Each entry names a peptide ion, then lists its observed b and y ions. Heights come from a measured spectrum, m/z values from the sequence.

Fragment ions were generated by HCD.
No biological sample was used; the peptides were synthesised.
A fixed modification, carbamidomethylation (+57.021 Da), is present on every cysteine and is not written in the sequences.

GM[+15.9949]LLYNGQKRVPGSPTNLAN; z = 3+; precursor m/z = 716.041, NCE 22
133.061, 166 "y1"
204.098, 70 "y2"
205.064, 83 "b2"
317.182, 10 "y3"
318.148, 72 "b3"
431.232, 34 "b4"
589.311, 13 "b10²⁺"
594.296, 12 "b5"
627.352, 16 "y12²⁺"
638.845, 44 "b11²⁺"
715.882, 515 "b13²⁺"
759.398, 91 "b14²⁺"
858.445, 171 "y16²⁺"
858.448, 171 "b16²⁺"
914.987, 27 "y17²⁺"
915.470, 1000 "b17²⁺"
971.529, 46 "y18²⁺"
972.012, 396 "b18²⁺"
1007.531, 265 "b19²⁺"

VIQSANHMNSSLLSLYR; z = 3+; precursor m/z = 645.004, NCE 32
175.119, 249 "y1"
213.160, 588 "b2"
326.195, 21 "y5²⁺"
338.182, 180 "y2"
341.218, 150 "b3"
451.266, 207 "y3"
538.298, 896 "y4"
651.382, 839 "y5"
660.840, 487 "y11²⁺"
717.862, 235 "y12²⁺"
750.389, 27 "b7"
753.380, 203 "y13²⁺"
764.466, 320 "y6"
796.896, 1000 "y14²⁺"
851.499, 318 "y7"
860.925, 669 "y15²⁺"
881.430, 19 "b8"
917.467, 268 "y16²⁺"
938.531, 337 "y8"
995.473, 17 "b9"
1052.573, 855 "y9"
1169.537, 29 "b11"
1183.614, 720 "y10"
1320.673, 174 "y11"
1434.716, 63 "y12"

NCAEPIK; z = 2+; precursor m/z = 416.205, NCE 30
147.113, 730 "y1"
260.197, 72 "y2"
275.081, 299 "b2"
357.250, 1000 "y3"
486.292, 448 "y4"
557.329, 709 "y5"
717.360, 354 "y6"

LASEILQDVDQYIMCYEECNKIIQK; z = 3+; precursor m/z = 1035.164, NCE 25
147.113, 19 "y1"
185.128, 152 "b2"
272.160, 72 "b3"
275.171, 77 "y2"
388.255, 77 "y3"
401.203, 551 "b4"
514.287, 557 "b5"
627.371, 203 "b6"
662.832, 31 "y10²⁺"
742.847, 53 "y11²⁺"
755.430, 129 "b7"
808.367, 84 "y12²⁺"
864.910, 50 "y13²⁺"
870.457, 94 "b8"
903.508, 35 "y7"
946.441, 58 "y14²⁺"
969.525, 37 "b9"
1010.470, 117 "y15²⁺"
1067.984, 341 "y16²⁺"
1117.518, 275 "y17²⁺"
1161.593, 33 "y9"
1175.032, 689 "y18²⁺"
1239.061, 804 "y19²⁺"
1295.603, 1000 "y20²⁺"
1324.657, 39 "y10"
1352.145, 288 "y21²⁺"
1416.666, 67 "y22²⁺"
1460.182, 96 "y23²⁺"
1484.687, 31 "y11"
1615.728, 63 "y12"

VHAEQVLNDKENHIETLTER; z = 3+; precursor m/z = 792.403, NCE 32
175.119, 141 "y1"
237.135, 958 "b2"
283.140, 48 "b5²⁺"
308.172, 339 "b3"
405.209, 47 "y3"
437.214, 116 "b4"
499.767, 58 "y8²⁺"
565.273, 114 "b5"
619.341, 88 "y5"
664.341, 107 "b6"
685.357, 165 "y11²⁺"
742.871, 74 "y12²⁺"
748.384, 327 "y6"
777.425, 66 "b7"
799.892, 102 "y13²⁺"
856.434, 257 "y14²⁺"
861.468, 311 "y7"
905.968, 170 "y15²⁺"
969.998, 135 "y16²⁺"
998.527, 134 "y8"
1006.495, 68 "b9"
1034.519, 301 "y17²⁺"
1070.037, 1000 "y18²⁺"
1112.569, 139 "y9"
1241.612, 137 "y10"
1369.707, 64 "y11"
1598.777, 70 "y13"
1711.861, 50 "y14"

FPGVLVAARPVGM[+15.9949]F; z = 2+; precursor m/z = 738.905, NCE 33
166.086, 74 "y1"
245.128, 329 "b2"
302.150, 899 "b3"
313.122, 48 "y2"
370.143, 54 "y3"
401.218, 541 "b4"
456.277, 21 "b9²⁺"
469.212, 11 "y4"
514.302, 290 "b5"
554.337, 14 "b11²⁺"
566.264, 215 "y5"
582.848, 57 "b12²⁺"
613.371, 127 "b6"
656.366, 51 "b13²⁺"
665.371, 232 "y13²⁺"
684.408, 46 "b7"
722.365, 142 "y6"
755.445, 15 "b8"
793.403, 372 "y7"
864.440, 1000 "y8"
911.546, 137 "b9"
963.508, 952 "y9"
1076.592, 944 "y10"
1107.667, 33 "b11"
1164.689, 30 "b12"
1175.661, 93 "y11"
1232.682, 359 "y12"
1329.735, 39 "y13"

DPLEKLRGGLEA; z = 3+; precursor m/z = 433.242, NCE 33
213.087, 1000 "b2"
219.098, 43 "y2"
326.171, 630 "b3"
422.256, 52 "y8²⁺"
426.751, 213 "b7²⁺"
455.214, 357 "b4"
483.772, 458 "b9²⁺"
486.777, 47 "y9²⁺"
540.314, 765 "b10²⁺"
543.319, 77 "y10²⁺"
591.846, 69 "y11²⁺"
602.326, 19 "y6"
604.835, 249 "b11²⁺"
696.393, 18 "b6"
715.410, 16 "y7"
843.505, 22 "y8"
852.494, 36 "b7"
966.537, 96 "b9"
972.547, 20 "y9"
1079.621, 36 "b10"